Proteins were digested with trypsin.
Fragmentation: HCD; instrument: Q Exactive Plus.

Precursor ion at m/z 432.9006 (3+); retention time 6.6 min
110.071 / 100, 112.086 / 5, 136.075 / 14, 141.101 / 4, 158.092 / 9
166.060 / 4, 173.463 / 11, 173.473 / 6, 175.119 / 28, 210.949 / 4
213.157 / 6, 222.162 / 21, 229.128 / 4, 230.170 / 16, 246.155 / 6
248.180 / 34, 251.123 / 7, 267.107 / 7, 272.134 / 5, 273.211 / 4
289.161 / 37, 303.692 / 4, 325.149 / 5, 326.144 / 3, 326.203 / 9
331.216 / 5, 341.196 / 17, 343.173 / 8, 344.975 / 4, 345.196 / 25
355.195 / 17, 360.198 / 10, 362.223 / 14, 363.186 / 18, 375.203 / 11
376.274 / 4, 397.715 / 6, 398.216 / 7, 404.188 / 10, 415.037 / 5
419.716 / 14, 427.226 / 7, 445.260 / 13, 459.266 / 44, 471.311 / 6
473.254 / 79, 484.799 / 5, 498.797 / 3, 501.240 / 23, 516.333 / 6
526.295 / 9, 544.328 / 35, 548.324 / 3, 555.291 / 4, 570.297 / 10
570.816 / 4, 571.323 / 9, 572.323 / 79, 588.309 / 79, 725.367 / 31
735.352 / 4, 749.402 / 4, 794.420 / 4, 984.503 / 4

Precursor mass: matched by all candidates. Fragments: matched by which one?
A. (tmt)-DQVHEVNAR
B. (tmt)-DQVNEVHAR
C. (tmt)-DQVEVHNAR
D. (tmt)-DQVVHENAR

A: (tmt)-DQVHEVNAR.

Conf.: firm, 99%
Peak labels: 110.071 -> immonium H; 112.086 -> immonium R-NH3; 158.092 -> y1-NH3; 175.119 -> y1; 229.128 -> y2-NH3; 230.170 -> intact tag; 246.155 -> y2; 267.107 -> int(HE); 343.173 -> y3-NH3; 345.196 -> b1; 355.195 -> b4^2+; 360.198 -> y3; 363.186 -> y6^2+; 419.716 -> b5^2+; 427.226 -> precursor-NH3^3+; 445.260 -> a2; 459.266 -> y4; 473.254 -> b2; 544.328 -> a3; 555.291 -> b3-NH3; 570.297 -> y5-H2O; 572.323 -> b3; 588.309 -> y5; 725.367 -> y6